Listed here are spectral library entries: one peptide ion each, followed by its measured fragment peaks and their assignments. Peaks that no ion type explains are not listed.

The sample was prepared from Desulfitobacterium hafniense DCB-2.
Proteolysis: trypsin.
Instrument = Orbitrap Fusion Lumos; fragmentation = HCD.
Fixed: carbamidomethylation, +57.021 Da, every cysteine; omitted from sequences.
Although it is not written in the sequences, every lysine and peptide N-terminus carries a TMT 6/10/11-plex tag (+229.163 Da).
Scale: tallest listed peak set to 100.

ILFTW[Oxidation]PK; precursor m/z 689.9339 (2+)
120.08  13 "F immonium" / 230.17  100 "cleaved tag" / 315.26  31 "a1" / 343.26  40 "b1" / 376.28  17 "y1"
456.34  29 "b2" / 473.33  62 "y2" / 603.41  18 "b3" / 704.46  14 "b4" / 776.46  14 "y4"
906.53  16 "b5" / 923.53  16 "y5" / 1036.61  13 "y6"
P(correct): 90%

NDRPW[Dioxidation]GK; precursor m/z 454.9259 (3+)
230.17  100 "cleaved tag" / 308.18  22 "b3++" / 344.22  29 "b1" / 374.72  16 "y4++" / 376.28  33 "y1"
433.30  88 "y2" / 452.77  32 "y5++" / 459.24  92 "b2" / 598.32  55 "b3-NH3" / 634.35  61 "y3-NH3"
651.37  42 "y3" / 712.40  28 "b4" / 748.42  59 "y4"
P(correct): 90%